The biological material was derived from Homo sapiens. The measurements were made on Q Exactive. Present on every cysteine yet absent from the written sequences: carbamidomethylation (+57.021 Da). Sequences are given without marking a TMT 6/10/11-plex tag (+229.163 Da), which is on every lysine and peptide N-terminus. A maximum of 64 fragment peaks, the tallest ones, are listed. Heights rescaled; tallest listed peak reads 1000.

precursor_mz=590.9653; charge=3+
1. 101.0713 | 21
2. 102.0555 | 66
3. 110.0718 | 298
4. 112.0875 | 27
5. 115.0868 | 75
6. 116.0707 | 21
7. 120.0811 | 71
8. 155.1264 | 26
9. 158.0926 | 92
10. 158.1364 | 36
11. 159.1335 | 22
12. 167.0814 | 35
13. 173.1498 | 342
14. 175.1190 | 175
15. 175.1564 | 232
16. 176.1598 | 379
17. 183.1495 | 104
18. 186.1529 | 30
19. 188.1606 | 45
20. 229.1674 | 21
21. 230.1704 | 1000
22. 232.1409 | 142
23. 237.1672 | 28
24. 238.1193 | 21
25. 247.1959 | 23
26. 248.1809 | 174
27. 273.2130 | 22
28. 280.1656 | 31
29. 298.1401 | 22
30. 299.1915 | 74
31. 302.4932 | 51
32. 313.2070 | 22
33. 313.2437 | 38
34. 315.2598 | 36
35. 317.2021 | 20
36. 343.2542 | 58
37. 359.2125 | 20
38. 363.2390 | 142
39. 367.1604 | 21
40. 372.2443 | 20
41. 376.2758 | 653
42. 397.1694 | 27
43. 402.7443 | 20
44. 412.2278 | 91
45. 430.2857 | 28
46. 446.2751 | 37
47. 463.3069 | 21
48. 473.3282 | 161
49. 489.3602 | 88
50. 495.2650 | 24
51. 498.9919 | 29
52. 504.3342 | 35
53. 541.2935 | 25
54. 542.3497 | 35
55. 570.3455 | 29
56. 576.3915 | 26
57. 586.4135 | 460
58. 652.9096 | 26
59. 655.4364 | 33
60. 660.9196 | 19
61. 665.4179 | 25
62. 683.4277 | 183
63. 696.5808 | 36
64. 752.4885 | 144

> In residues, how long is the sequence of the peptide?
8 residues.

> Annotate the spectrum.
376.2758 [y1 +K], 489.3602 [y2 +L], 586.4135 [y3 +P], 397.1694 [b1 +S[+79.9663]], 655.4364 [y4-H3PO4], 752.4885 [y5-H3PO4], 412.2278 [b3-H3PO4++], 230.1704 [cleaved tag]

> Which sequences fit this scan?
S[+79.9663]KS[+79.9663]PS[+79.9663]PLK
Match confidence: near certain, 99%
Other possibilities: none

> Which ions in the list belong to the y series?
y1, y2 and y3.